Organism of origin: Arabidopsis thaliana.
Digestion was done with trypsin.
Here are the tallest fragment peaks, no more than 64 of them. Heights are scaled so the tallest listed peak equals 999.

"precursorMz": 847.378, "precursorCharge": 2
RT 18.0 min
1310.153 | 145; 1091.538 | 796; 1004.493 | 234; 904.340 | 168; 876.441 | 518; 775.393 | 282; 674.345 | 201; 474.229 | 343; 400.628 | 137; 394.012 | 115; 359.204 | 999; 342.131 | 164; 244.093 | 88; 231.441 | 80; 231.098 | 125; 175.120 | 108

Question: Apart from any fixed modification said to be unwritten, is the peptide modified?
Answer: No, there is none to report.

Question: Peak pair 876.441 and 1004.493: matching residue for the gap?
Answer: The difference is 128.052, which corresponds to glutamine (Q), residue mass 128.059.

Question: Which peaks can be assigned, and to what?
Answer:
ion	m/z
y1	175.120
y3	359.204
y4	474.229
y6	674.345
y7	775.393
y8	876.441
y9	1004.493
y10	1091.538
b3-H2O	342.131
a2	231.098
internal NE	244.093

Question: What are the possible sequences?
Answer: EETNESQTTSIDPSR [almost certain]